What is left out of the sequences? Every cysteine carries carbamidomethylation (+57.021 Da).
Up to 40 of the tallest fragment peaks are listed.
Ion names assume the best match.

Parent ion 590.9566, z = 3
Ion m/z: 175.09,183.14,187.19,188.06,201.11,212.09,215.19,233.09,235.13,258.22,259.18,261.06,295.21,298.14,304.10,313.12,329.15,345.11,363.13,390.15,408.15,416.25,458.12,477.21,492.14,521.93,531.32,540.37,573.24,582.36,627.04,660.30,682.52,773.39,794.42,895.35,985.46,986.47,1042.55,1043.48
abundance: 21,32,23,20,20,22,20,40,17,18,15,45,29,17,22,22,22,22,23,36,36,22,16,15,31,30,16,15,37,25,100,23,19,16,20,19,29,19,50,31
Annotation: 175.09 y1; 416.25 y3; 531.32 y4; 660.30 y5; 773.39 y6; 985.46 y8; 1042.55 y9; 521.93 y9(2+); 627.04 y11(2+); 261.06 b2; 390.15 b3; 682.52 y12-H2O(2+); 233.09 a2; 986.47 y8 isotope; 1043.48 y9 isotope
Peptide matches:
- MEEEPLGPDLEDLKR - very strong, 99%
Mods: none
Calculated monoisotopic mass: 1769.8506 Da
Matched intensity: 47%
Backbone bonds with an ion: 10 of 14
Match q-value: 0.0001
Protein's organism: Homo sapiens

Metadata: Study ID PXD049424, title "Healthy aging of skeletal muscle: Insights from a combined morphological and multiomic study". Sample: Homo sapiens. Sample conditions: material: skeletal muscle biopsy; clinical group: healthy (no neuromuscular disorder); extract: whole tissue protein lysate, tryptic digest. The protease here was trypsin. The measurements used Orbitrap Fusion Lumos as the mass spectrometer and HCD for fragmentation. Low-resolution MS/MS; allow 0.5 m/z on fragment masses.